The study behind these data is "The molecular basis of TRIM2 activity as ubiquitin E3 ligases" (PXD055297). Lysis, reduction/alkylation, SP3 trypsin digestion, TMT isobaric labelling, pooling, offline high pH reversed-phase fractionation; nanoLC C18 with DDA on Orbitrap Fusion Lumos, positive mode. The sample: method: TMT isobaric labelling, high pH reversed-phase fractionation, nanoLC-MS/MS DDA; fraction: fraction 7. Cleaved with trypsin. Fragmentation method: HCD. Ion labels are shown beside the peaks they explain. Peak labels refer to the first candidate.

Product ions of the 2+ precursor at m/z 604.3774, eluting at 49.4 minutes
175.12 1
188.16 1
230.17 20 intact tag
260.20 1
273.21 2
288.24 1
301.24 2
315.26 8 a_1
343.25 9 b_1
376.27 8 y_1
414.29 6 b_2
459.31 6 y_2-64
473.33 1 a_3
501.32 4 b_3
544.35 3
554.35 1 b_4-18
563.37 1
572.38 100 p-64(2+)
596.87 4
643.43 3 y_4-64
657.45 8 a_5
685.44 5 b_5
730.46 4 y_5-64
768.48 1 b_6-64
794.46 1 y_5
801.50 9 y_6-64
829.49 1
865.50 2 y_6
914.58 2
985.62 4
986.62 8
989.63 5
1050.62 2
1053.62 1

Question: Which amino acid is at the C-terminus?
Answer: K = lysine.

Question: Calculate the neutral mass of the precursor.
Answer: The m/z less the proton mass (1.00728), all multiplied by 2, is 1206.740 Da.

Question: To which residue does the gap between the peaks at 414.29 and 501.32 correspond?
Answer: Peak-to-peak difference 87.03; matches serine (S), residue mass 87.03.

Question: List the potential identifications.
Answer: [TMT6plex]-IASAIM[Oxidation]K[TMT6plex]
Confidence in the match: very strong
Could also be: nothing close

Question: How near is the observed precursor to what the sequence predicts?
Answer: The expected m/z is 604.3779, making the error -0.8 ppm.

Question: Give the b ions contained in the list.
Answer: b1, b2, b3 and b5.